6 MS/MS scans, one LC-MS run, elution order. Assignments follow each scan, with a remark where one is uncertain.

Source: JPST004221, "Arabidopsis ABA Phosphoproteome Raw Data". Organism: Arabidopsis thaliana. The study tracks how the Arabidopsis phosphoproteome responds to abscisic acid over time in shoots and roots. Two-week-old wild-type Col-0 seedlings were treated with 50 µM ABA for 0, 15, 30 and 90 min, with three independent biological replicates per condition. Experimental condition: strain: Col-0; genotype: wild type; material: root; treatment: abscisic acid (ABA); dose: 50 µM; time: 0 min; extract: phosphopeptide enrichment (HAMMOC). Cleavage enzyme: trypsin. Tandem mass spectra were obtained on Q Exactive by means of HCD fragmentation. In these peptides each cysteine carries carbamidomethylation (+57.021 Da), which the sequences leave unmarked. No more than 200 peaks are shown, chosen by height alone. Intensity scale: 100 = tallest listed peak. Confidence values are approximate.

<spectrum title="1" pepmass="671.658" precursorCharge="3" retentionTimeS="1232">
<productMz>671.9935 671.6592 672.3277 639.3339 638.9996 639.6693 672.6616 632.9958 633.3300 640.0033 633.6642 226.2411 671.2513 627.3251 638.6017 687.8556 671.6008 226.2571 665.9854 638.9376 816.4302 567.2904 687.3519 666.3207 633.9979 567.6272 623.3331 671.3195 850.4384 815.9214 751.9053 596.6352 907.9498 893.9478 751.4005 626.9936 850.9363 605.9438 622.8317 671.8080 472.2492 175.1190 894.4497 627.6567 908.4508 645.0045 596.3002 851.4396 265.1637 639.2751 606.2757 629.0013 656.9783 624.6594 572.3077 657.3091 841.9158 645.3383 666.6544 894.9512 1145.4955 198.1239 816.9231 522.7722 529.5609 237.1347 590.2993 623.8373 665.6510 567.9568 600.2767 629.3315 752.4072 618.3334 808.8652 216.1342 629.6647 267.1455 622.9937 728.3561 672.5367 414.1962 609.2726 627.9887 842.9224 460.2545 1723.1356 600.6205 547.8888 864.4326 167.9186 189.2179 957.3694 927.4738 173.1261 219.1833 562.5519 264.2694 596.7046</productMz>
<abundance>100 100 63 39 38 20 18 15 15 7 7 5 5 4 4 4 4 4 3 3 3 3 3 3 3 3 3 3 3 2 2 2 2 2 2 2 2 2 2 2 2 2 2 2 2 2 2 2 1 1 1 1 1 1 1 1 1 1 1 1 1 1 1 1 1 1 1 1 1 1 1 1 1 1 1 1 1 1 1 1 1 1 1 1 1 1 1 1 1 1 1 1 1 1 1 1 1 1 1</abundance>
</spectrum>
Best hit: KSS[Phospho]EKETVTPTSERPTR
ID confidence: 0.98
Other contenders: -
Mods: phosphorylation on S3; Matched intensity: 77%; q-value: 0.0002
Annotated peaks: y_1 = 175.1190, b_2-H2O = 198.1239, b_2 = 216.1342, y_4^2 = 265.1637, b_4-H3PO4 = 414.1962, y_8^2 = 472.2492, y_9^2 = 522.7722, y_10^2 = 572.3077, y_11^2 = 622.8317, y_11^2 iso1 = 623.3331, y_11^2 iso2 = 623.8373, precursor-H3PO4^3 = 638.9996, precursor-H3PO4^3 iso1 = 639.3339, precursor-H3PO4^3 iso2 = 639.6693, precursor-H3PO4^3 iso3 = 640.0033, precursor-H2O^3 = 665.6510, precursor-NH3^3 = 665.9854, precursor-NH3^3 iso1 = 666.3207, precursor-NH3^3 iso2 = 666.6544, precursor^3 = 671.6592, precursor^3 iso1 = 671.9935, precursor^3 iso2 = 672.3277, precursor^3 iso3 = 672.6616, y_12^2 = 687.3519, y_12^2 iso1 = 687.8556, y_13^2 = 751.4005, y_13^2 iso1 = 751.9053, y_13^2 iso2 = 752.4072, y_14^2 = 815.9214, y_14^2 iso1 = 816.4302, y_15-H3PO4^2 = 850.4384, y_15-H3PO4^2 iso1 = 850.9363, y_15-H3PO4^2 iso2 = 851.4396, y_16-H3PO4^2 = 893.9478, y_16-H3PO4^2 iso1 = 894.4497, y_16-H3PO4^2 iso2 = 894.9512

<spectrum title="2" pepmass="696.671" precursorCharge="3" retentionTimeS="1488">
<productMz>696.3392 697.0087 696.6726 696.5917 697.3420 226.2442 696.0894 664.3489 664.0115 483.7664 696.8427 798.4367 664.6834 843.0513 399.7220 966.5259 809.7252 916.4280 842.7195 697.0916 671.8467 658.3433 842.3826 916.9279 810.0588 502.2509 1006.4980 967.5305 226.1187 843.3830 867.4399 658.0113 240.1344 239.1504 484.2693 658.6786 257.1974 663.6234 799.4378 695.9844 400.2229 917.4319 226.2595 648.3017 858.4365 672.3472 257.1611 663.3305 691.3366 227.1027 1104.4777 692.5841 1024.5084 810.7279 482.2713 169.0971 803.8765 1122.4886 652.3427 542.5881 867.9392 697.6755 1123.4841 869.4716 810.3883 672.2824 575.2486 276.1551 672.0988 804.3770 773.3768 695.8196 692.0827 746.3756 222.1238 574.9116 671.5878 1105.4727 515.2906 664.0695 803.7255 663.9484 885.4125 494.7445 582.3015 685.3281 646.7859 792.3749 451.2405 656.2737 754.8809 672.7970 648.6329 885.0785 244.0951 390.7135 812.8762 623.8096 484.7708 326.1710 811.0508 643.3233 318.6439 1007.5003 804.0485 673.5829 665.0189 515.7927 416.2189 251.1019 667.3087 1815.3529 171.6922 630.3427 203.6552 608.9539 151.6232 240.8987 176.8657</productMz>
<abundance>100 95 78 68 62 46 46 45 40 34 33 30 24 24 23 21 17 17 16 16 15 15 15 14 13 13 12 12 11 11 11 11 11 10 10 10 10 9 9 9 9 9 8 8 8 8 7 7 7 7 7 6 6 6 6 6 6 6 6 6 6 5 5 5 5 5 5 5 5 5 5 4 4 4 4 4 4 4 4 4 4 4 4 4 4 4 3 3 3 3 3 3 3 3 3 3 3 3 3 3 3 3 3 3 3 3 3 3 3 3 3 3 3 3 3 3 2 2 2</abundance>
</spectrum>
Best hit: KQPQPTSSS[Phospho]TPAPAKPEEK
ID confidence: 0.25
Other contenders: KQPQPTS[Phospho]SSTPAPAKPEEK (0.25); KQPQPTSS[Phospho]STPAPAKPEEK (0.20); KQPQPT[Phospho]SSSTPAPAKPEEK (0.10)
These differ only in where the modification sits.
Annotated peaks under the best match: b_3-NH3^2 = 169.0971, internal-QP = 226.1187, internal-PE = 227.1027, b_2-H2O = 239.1504, b_2-NH3 = 240.1344, b_2 = 257.1611, y_2 = 276.1551, y_7-H2O^2 = 390.7135, y_7^2 = 399.7220, y_7^2 iso1 = 400.2229, b_4 = 482.2713, y_9^2 = 483.7664, y_9^2 iso1 = 484.2693, y_9^2 iso2 = 484.7708, y_4 = 502.2509, y_5 = 630.3427, precursor-H3PO4^3 = 664.0115, precursor-H3PO4^3 iso1 = 664.3489, precursor-H3PO4^3 iso2 = 664.6834, precursor-H3PO4^3 iso3 = 665.0189, precursor^3 = 696.6726, precursor^3 iso1 = 697.0087, precursor^3 iso2 = 697.3420, precursor^3 iso3 = 697.6755, y_15-H3PO4^2 = 754.8809, y_7 = 798.4367, y_7 iso1 = 799.4378, y_15^2 = 803.8765, y_15^2 iso1 = 804.3770, y_17-H3PO4^2 = 867.4399, y_17-H3PO4^2 iso1 = 867.9392, y_8 = 869.4716, y_17^2 = 916.4280, y_17^2 iso1 = 916.9279, y_17^2 iso2 = 917.4319, y_9 = 966.5259, y_9 iso1 = 967.5305, b_10-H3PO4 = 1024.5084, b_10-H2O = 1104.4777, b_10-H2O iso1 = 1105.4727, b_10 = 1122.4886, b_10 iso1 = 1123.4841

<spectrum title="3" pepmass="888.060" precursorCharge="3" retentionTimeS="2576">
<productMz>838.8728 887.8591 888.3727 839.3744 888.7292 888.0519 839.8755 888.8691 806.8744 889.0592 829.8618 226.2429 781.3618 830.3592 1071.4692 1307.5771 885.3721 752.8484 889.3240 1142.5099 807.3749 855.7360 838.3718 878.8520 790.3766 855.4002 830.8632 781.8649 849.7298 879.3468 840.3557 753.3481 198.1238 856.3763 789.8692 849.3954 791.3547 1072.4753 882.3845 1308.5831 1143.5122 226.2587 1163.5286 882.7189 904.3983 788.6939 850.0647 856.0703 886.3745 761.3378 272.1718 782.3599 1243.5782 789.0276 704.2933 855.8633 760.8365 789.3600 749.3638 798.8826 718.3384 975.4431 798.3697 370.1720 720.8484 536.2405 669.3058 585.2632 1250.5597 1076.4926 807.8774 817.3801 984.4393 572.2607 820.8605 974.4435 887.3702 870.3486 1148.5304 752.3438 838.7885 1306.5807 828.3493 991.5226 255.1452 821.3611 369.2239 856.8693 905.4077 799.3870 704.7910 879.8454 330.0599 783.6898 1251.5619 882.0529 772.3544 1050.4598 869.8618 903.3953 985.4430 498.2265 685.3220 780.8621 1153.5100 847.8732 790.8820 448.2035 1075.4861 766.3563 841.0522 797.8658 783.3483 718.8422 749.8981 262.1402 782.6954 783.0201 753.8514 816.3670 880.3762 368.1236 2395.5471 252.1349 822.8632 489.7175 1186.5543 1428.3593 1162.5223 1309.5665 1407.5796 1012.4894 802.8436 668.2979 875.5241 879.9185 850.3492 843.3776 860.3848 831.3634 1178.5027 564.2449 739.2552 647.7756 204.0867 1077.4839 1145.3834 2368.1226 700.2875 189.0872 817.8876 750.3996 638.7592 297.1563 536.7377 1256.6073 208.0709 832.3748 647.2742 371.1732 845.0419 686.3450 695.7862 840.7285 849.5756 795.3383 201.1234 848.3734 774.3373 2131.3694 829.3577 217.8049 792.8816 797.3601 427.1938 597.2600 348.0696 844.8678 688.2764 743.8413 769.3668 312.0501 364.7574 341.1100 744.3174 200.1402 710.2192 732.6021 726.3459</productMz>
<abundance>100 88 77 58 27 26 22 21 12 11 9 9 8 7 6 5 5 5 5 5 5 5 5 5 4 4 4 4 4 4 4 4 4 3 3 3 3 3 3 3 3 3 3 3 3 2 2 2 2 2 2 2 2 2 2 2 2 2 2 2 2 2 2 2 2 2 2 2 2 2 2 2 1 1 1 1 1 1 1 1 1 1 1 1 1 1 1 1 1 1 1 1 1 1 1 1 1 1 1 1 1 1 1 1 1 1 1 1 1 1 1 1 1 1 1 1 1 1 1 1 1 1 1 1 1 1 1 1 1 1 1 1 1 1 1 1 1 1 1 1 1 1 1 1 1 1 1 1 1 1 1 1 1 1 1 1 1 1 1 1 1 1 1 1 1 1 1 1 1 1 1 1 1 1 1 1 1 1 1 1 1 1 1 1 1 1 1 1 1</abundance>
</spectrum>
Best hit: VTS[Phospho]PVKDENQDNLASVGQDHGEDK
ID confidence: 0.75
Other contenders: VT[Phospho]SPVKDENQDNLASVGQDHGEDK (0.15)
These differ only in where the modification sits.
Annotated peaks under the best match: b_2 = 201.1234, y_2 = 262.1402, b_3 = 368.1236, y_4 = 448.2035, y_10^2 = 536.2405, y_10^2 iso1 = 536.7377, b_5 = 564.2449, y_5 = 585.2632, b_11-NH3^2 = 638.7592, b_11^2 = 647.2742, b_11^2 iso1 = 647.7756, y_13^2 = 685.3220, b_12-NH3^2 = 695.7862, y_6 = 700.2875, b_12^2 = 704.2933, b_12^2 iso1 = 704.7910, b_13^2 = 760.8365, b_13^2 iso1 = 761.3378, y_15-H2O^2 = 797.8658, y_22^3 = 821.3611, y_7 = 828.3493, y_7 iso1 = 829.3577, precursor-H3PO4^3 = 855.4002, precursor-H3PO4^3 iso1 = 855.7360, precursor-H3PO4^3 iso2 = 856.0703, precursor-H2O^3 = 882.0529, precursor-NH3^3 = 882.3845, precursor-NH3^3 iso1 = 882.7189, y_8 = 885.3721, y_8 iso1 = 886.3745, y_8 iso2 = 887.3702, y_9 = 984.4393, y_9 iso1 = 985.4430, b_9 = 1050.4598, y_10 = 1071.4692, y_10 iso1 = 1072.4753, y_11 = 1142.5099, y_11 iso1 = 1143.5122, b_10 = 1178.5027, b_12 = 1407.5796

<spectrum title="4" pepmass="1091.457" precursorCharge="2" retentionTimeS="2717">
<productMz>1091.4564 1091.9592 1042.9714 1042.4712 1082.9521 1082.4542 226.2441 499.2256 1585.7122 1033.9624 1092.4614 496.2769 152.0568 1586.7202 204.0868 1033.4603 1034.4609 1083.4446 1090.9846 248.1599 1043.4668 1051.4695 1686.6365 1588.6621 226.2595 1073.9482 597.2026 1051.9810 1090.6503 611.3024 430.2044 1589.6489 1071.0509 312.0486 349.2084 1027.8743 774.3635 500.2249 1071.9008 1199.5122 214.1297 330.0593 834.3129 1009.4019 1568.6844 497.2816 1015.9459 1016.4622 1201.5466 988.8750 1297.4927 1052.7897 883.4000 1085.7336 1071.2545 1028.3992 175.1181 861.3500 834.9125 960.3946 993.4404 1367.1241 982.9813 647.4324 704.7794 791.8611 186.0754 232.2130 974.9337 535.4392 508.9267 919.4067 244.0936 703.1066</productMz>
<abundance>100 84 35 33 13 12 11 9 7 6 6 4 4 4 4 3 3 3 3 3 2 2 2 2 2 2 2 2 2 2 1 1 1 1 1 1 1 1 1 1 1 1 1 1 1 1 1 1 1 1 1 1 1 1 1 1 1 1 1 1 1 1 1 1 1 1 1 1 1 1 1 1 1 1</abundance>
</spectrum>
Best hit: RGSES[Phospho]PGTEANGNAYDFTTK
ID confidence: 0.98
Other contenders: -
Mods: phosphorylation on S5; Matched intensity: 82%; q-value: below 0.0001
Annotated peaks: b_2 = 214.1297, y_2 = 248.1599, y_3 = 349.2084, b_4 = 430.2044, y_4 = 496.2769, y_4 iso1 = 497.2816, b_5-H3PO4 = 499.2256, b_5-H3PO4 iso1 = 500.2249, b_5 = 597.2026, y_5 = 611.3024, b_14^2 = 704.7794, y_6 = 774.3635, b_8-H2O = 834.3129, b_19-H2O^2 = 1009.4019, y_9 = 1016.4622, precursor-H3PO4^2 = 1042.4712, precursor-H3PO4^2 iso1 = 1042.9714, precursor-H3PO4^2 iso2 = 1043.4668, precursor-H2O^2 = 1082.4542, precursor-H2O^2 iso1 = 1082.9521, precursor-H2O^2 iso2 = 1083.4446, precursor^2 = 1091.4564, precursor^2 iso1 = 1091.9592, precursor^2 iso2 = 1092.4614, y_11 = 1201.5466, y_15-NH3 = 1568.6844, y_15 = 1585.7122, y_15 iso1 = 1586.7202, b_16-H3PO4 = 1588.6621, b_16 = 1686.6365

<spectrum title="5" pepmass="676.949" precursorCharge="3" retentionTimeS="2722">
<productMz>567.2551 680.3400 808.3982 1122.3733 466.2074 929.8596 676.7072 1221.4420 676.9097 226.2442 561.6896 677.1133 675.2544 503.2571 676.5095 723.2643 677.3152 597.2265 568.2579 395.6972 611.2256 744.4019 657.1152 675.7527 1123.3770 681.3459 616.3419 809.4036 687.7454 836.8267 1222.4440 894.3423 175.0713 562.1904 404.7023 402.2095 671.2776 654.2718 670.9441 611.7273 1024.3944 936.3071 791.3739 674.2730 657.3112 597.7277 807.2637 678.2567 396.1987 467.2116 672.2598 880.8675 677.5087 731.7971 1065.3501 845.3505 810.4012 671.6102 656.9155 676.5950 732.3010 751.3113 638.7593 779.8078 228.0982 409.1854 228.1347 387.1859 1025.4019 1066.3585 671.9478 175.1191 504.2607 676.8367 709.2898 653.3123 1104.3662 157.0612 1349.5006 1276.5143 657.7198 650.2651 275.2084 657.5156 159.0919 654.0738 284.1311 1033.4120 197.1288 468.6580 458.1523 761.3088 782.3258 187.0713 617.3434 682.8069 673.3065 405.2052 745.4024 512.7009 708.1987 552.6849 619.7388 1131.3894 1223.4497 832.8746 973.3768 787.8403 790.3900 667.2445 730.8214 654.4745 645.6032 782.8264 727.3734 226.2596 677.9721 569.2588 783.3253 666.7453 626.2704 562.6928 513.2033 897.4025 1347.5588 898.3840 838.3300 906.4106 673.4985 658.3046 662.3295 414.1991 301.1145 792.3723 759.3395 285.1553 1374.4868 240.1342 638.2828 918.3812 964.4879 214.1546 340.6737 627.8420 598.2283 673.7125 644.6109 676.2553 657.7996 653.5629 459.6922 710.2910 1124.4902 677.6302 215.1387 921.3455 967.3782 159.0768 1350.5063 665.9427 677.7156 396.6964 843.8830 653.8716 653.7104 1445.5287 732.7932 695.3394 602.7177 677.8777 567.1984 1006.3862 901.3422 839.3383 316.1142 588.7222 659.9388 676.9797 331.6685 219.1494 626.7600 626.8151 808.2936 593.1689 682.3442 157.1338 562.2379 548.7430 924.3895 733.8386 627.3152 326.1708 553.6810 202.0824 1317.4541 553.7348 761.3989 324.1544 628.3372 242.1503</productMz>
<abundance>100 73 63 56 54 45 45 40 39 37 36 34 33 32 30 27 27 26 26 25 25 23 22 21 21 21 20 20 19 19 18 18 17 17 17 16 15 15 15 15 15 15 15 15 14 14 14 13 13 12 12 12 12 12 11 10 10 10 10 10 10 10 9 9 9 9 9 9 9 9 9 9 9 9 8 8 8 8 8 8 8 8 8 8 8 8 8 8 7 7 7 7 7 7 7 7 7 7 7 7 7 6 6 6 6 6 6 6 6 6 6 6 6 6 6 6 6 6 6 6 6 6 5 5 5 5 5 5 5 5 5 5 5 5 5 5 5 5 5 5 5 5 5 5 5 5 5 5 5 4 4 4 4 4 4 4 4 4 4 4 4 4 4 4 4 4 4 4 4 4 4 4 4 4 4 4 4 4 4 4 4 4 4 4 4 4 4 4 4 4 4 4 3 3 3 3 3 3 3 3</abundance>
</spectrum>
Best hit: S[Phospho]NSSHDVEEGVQLTGSM[Oxidation]R
ID confidence: 0.60
Other contenders: SNS[Phospho]SHDVEEGVQLTGSM[Oxidation]R (0.20); SNSS[Phospho]HDVEEGVQLTGSM[Oxidation]R (0.20)
These differ only in where the modification sits.
Annotated peaks under the best match: internal-SS-H2O = 157.0612, internal-TG = 159.0768, internal-SS = 175.0713, y_1 = 175.1191, internal-EG = 187.0713, internal-LT-H2O = 197.1288, internal-NS = 202.0824, internal-QL-CO = 214.1546, internal-LT = 215.1387, internal-VQ = 228.1347, internal-QL = 242.1503, y_5^2 = 284.1311, internal-GVQ = 285.1553, internal-EEG = 316.1142, y_6-H2O^2 = 331.6685, y_6^2 = 340.6737, y_7-H2O^2 = 395.6972, y_7-H2O^2 iso1 = 396.1987, y_7-H2O^2 iso2 = 396.6964, y_4-CH4SO = 402.2095, y_7^2 = 404.7023, y_7^2 iso1 = 405.2052, y_3 = 409.1854, internal-EGVQ = 414.1991, y_4 = 466.2074, y_4 iso1 = 467.2116, b_8^2 = 468.6580, y_5-CH4SO = 503.2571, y_5-CH4SO iso1 = 504.2607, b_10-H3PO4^2 = 512.7009, b_10-H3PO4^2 iso1 = 513.2033, b_10-H2O^2 = 552.6849, b_10^2 = 561.6896, b_10^2 iso1 = 562.1904, b_11-H3PO4^2 = 562.2379, b_10^2 iso2 = 562.6928, y_5 = 567.2551, y_5 iso1 = 568.2579, y_5 iso2 = 569.2588, b_5 = 593.1689, b_11^2 = 611.2256, b_11^2 iso1 = 611.7273, y_6-CH4SO = 616.3419, y_6-CH4SO iso1 = 617.3434, b_12-H3PO4^2 = 626.2704, y_6-H2O = 662.3295, b_12-NH3^2 = 666.7453, b_12-NH3^2 iso1 = 667.2445, precursor-H2O^3 = 670.9441, precursor-H2O^3 iso1 = 671.2776, precursor-H2O^3 iso2 = 671.6102, precursor-H2O^3 iso3 = 671.9478, b_12^2 = 675.2544, b_12^2 iso1 = 675.7527, b_12^2 iso2 = 676.2553, y_6 = 680.3400, y_6 iso1 = 681.3459, y_6 iso2 = 682.3442, b_13-H3PO4^2 = 682.8069, b_6 = 708.1987, b_7-H3PO4 = 709.2898, b_7-H3PO4 iso1 = 710.2910, b_13^2 = 731.7971, b_13^2 iso1 = 732.3010, y_7-CH4SO = 744.4019, y_7-CH4SO iso1 = 745.4024, b_14^2 = 782.3258, b_14^2 iso1 = 782.8264, b_14^2 iso2 = 783.3253, y_7-H2O = 790.3900, y_7-NH3 = 791.3739, y_7-NH3 iso1 = 792.3723, b_7 = 807.2637, y_7 = 808.3982, y_7 iso1 = 809.4036, y_7 iso2 = 810.4012, b_8-H3PO4 = 838.3300, b_8-H3PO4 iso1 = 839.3383, b_8 = 936.3071, y_9 = 964.4879, b_9-H3PO4 = 967.3782, b_10-H3PO4 = 1024.3944, b_10-H3PO4 iso1 = 1025.4019, b_9 = 1065.3501, b_9 iso1 = 1066.3585, b_10-H2O = 1104.3662, b_10 = 1122.3733, b_10 iso1 = 1123.3770, b_11 = 1221.4420, b_11 iso1 = 1222.4440, b_11 iso2 = 1223.4497, b_12 = 1349.5006, b_12 iso1 = 1350.5063

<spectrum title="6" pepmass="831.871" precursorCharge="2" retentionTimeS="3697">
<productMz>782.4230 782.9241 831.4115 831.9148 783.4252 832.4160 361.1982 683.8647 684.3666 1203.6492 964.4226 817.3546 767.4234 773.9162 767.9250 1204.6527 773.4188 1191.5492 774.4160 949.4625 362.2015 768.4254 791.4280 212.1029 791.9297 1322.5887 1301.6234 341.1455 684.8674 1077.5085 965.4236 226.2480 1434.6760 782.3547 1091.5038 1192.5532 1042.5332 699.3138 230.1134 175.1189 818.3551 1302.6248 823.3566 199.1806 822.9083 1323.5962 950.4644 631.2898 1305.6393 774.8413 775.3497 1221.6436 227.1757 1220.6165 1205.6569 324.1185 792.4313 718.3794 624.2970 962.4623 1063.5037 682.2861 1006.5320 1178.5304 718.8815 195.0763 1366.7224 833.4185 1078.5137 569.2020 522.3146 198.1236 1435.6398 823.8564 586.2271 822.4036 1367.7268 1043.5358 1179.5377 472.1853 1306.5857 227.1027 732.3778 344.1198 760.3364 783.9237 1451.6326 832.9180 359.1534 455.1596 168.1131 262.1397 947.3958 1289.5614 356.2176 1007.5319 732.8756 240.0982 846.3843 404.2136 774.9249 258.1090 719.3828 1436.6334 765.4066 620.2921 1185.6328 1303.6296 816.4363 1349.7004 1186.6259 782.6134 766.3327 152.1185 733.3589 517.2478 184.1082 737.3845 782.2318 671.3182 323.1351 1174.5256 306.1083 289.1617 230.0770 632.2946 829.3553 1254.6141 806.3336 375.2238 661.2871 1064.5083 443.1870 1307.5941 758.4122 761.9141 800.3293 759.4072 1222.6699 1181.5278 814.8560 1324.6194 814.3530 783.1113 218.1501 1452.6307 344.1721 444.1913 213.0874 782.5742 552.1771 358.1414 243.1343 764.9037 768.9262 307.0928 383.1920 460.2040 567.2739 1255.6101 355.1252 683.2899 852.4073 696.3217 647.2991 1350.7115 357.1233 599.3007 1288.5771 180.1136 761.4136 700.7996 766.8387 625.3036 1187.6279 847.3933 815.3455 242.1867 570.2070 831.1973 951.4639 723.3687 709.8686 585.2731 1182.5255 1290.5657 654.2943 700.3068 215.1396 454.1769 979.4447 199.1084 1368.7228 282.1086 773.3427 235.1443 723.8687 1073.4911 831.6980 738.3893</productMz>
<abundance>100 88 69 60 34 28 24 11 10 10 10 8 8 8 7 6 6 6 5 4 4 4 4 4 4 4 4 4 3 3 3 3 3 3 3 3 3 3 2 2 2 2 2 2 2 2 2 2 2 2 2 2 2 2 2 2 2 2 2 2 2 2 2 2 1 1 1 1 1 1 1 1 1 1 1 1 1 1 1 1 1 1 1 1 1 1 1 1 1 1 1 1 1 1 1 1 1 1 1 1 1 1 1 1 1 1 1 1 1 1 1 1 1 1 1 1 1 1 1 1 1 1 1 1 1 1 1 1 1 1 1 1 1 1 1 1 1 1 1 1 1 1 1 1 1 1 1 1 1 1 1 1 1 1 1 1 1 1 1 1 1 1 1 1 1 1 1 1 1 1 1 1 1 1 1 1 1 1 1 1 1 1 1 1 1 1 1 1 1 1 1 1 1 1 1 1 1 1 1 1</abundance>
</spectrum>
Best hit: NPEMNLFGENNNNR
ID confidence: 0.99
Other contenders: -
Mods: none; Matched intensity: 13%; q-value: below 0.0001
Annotated peaks: y_1 = 175.1189, a_2 = 184.1082, b_2-NH3 = 195.0763, b_2 = 212.1029, y_2 = 289.1617, b_3-H2O = 323.1351, b_3-NH3 = 324.1185, b_3 = 341.1455, internal-PEM = 358.1414, a_4 = 444.1913, b_4-H2O = 454.1769, b_4-NH3 = 455.1596, b_4 = 472.1853, y_4 = 517.2478, b_5-NH3 = 569.2020, b_5-NH3 iso1 = 570.2070, internal-PEMNL = 585.2731, b_5 = 586.2271, y_5 = 631.2898, y_5 iso1 = 632.2946, a_6 = 671.3182, b_6-NH3 = 682.2861, b_6-NH3 iso1 = 683.2899, b_6 = 699.3138, y_6 = 760.3364, y_13-NH3^2 = 766.3327, y_13-NH3^2 iso1 = 766.8387, y_13^2 = 774.8413, y_13^2 iso1 = 775.3497, y_7-NH3 = 800.3293, y_7 = 817.3546, y_7 iso1 = 818.3551, precursor-NH3^2 = 823.3566, precursor-NH3^2 iso1 = 823.8564, b_7-NH3 = 829.3553, b_7 = 846.3843, b_7 iso1 = 847.3933, y_8-NH3 = 947.3958, y_8 = 964.4226, y_8 iso1 = 965.4236, y_9 = 1077.5085, y_9 iso1 = 1078.5137, y_10-NH3 = 1174.5256, y_10 = 1191.5492, y_10 iso1 = 1192.5532, y_11 = 1322.5887, y_11 iso1 = 1323.5962, y_12 = 1451.6326, y_12 iso1 = 1452.6307
Looks chimeric with: LLEQDNPDLGYDAAK (2+), giving y_2 = 218.1501, b_2 = 227.1757, b_3 = 356.2176, y_4 = 404.2136, y_5 = 567.2739, b_5 = 599.3007, y_6 = 624.2970, y_7 = 737.3845, y_8 = 852.4073, y_9 = 949.4625, y_10 = 1063.5037, y_11 = 1178.5304, y_12 = 1306.5857, y_13 = 1435.6398